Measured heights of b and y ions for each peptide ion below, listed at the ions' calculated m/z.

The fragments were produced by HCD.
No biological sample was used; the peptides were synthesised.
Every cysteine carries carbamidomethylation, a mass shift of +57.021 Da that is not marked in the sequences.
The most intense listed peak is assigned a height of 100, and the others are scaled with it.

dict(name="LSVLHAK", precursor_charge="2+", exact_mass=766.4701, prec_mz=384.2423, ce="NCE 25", mzs=[147.113,201.123,218.150,284.184,300.192,327.700,355.209,468.293,550.335,567.361,621.372,654.393], intensities=[3,21,5,5,1,7,17,25,2,56,1,100], assignment=["y1","b2","y2","y5++","b3","y6++","y3","y4","b5","y5","b6","y6"])

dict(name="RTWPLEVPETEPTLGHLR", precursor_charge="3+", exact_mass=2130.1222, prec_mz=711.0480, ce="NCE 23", mzs=[175.119,271.148,288.203,327.690,392.211,397.238,425.262,441.745,444.235,461.759,482.283,490.272,512.283,554.793,595.367,605.317,625.330,654.372,669.838,674.865,696.415,768.888,783.415,793.468,844.454,882.483,922.510,979.013,1023.558,1108.579,1152.601,1209.626,1249.654,1338.669], intensities=[3,3,2,2,14,52,2,9,6,3,12,3,8,2,4,7,100,6,7,11,4,1,40,67,1,77,8,1,7,6,3,2,17,9], assignment=["y1","b4++","y2","b5++","b6++","y7++","y3","b7++","b3","y8++","y4","b8++","y9++","b9++","y5","b10++","y11++","b5","b11++","y12++","y6","b13++","b6","y7","y15++","b7","y8","b17++","y9","b9","y10","b10","y11","b11"])

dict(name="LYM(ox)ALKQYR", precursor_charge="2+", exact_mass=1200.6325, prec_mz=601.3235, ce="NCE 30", mzs=[175.119,277.155,338.182,424.190,463.250,466.241,495.227,544.781,594.336,707.420,778.457,925.492], intensities=[27,36,9,18,100,36,18,91,73,45,91,55], assignment=["y1","b2","y2","b3","y7++","y3","b4","y8++","y4","y5","y6","y7"])

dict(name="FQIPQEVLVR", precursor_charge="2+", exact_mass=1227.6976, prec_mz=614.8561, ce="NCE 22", mzs=[175.119,274.187,276.134,387.271,389.218,420.751,477.293,486.340,541.322,614.330,840.494,953.578], intensities=[2,1,88,2,44,12,13,1,1,2,100,21], assignment=["y1","y2","b2","y3","b3","y7++","y8++","y4","y9++","b5","y7","y8"])

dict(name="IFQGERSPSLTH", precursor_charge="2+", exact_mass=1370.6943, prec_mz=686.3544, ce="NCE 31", mzs=[156.077,257.124,261.160,370.208,389.218,554.293,556.278,629.812,731.383,797.426,818.416,983.490,1002.500,1111.549,1115.584,1216.632,1258.617], intensities=[100,37,9,5,2,9,14,26,2,2,5,14,9,12,26,47,2], assignment=["y1","y2","b2","y3","b3","y5","y10++","y11++","b6","y7","b7","y9","b9","y10","b10","b11","y11"])

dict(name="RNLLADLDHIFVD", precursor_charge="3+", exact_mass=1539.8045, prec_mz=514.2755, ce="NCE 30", mzs=[134.045,233.113,271.151,384.235,497.319,524.780,568.357,581.322,654.857,683.383,704.391,911.495,1048.553], intensities=[39,8,2,11,6,100,3,66,42,9,6,21,7], assignment=["y1","y2","b2","b3","b4","b9++","b5","b10++","b11++","b6","b12++","b8","b9"])

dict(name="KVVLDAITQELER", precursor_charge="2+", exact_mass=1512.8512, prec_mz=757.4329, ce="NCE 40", mzs=[175.119,228.171,304.162,327.239,417.246,440.323,546.288,555.350,626.387,674.347,775.394,888.479,959.516,1074.543,1187.627,1286.695,1385.763], intensities=[89,23,9,27,34,7,11,5,5,16,52,34,100,84,68,59,11], assignment=["y1","b2","y2","b3","y3","b4","y4","b5","b6","y5","y6","y7","y8","y9","y10","y11","y12"])